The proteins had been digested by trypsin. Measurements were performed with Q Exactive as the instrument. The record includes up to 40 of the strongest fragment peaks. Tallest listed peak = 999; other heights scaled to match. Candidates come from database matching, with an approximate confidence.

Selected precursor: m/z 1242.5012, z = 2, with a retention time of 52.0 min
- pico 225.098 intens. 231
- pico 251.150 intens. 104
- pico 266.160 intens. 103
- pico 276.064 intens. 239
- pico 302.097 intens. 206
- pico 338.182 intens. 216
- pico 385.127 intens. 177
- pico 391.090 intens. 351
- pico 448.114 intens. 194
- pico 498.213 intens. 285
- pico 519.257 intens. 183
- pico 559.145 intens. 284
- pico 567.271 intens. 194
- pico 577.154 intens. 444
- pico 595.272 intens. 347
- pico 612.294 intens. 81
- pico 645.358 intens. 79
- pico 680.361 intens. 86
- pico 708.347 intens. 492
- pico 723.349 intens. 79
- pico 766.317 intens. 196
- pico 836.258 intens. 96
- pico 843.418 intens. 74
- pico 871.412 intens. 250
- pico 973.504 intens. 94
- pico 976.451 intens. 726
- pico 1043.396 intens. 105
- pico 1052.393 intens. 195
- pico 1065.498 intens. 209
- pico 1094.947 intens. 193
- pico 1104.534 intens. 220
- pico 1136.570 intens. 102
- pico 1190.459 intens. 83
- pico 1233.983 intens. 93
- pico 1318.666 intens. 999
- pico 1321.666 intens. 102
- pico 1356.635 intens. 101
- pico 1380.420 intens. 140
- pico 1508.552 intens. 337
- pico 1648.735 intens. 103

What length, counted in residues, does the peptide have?
Residue count: 20.

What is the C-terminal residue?
That is serine (S).

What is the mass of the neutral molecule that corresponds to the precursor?
Evaluating 2 × (m/z − 1.00728) gives 2482.988 Da.

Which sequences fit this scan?
C[Carbamidomethyl]DDGEMQYEDHKPIC[Carbamidomethyl]SHLYS
Conf.: 99%

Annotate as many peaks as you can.
| m/z | ion |
|---|---|
| 225.098 | internal SH |
| 251.150 | internal HL |
| 266.160 | internal HK |
| 276.064 | b2 |
| 302.097 | internal DGE |
| 338.182 | internal SHL |
| 385.127 | internal C[Carbamidomethyl]SH |
| 391.090 | b3 |
| 448.114 | b4 |
| 498.213 | internal IC[Carbamidomethyl]SH |
| 519.257 | y4 |
| 559.145 | b5-H2O |
| 577.154 | b5 |
| 612.294 | y10-H2O 2+ |
| 708.347 | internal PIC[Carbamidomethyl]SHL |
| 766.317 | y6 |
| 836.258 | b7 |
| 976.451 | y8 |
| 1043.396 | b17-NH3 2+ |
| 1104.534 | y9 |
| 1233.983 | prec-NH3 2+ |
| 1356.635 | y11 |
| 1380.420 | b11 |
| 1508.552 | b12 |
| 1648.735 | y13 |

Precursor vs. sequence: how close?
The theoretical value, m/z 1242.4987, yields a relative error of +2.0 ppm.

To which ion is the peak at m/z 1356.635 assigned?
At m/z 1356.635: y11, corresponding to the last 11 residues (DHKPICSHLYS), charge 1+.

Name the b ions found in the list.
b2, b3, b4, b5, b7, b11 and b12.